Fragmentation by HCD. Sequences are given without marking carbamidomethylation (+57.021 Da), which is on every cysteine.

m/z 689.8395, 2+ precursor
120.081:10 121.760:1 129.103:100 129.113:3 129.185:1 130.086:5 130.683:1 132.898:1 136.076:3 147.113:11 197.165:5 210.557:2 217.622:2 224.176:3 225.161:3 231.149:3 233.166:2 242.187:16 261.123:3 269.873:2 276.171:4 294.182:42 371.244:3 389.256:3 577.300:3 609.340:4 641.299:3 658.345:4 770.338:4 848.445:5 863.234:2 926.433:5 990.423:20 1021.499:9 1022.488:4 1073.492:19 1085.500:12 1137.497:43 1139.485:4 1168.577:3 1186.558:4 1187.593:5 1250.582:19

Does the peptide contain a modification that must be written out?
Yes. Modification entry: oxidation on M7.

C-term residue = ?
K, that is, lysine.

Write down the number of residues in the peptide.
Residues: 11.

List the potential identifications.
KLFGYEM(+15.99)AEFK, near certain

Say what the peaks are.
147.113 → y1
294.182 → y2
641.299 → y5
770.338 → y6
990.423 → y8
1137.497 → y9
1250.582 → y10
242.187 → b2
389.256 → b3
609.340 → b5
1085.500 → b9
129.103 → y1-H2O
130.086 → y1-NH3
276.171 → y2-H2O
577.300 → y5-CH4SO
926.433 → y8-CH4SO
1073.492 → y9-CH4SO
224.176 → b2-H2O
225.161 → b2-NH3
371.244 → b3-H2O
1021.499 → b9-CH4SO
1168.577 → b10-CH4SO
120.081 → imm F
136.076 → imm Y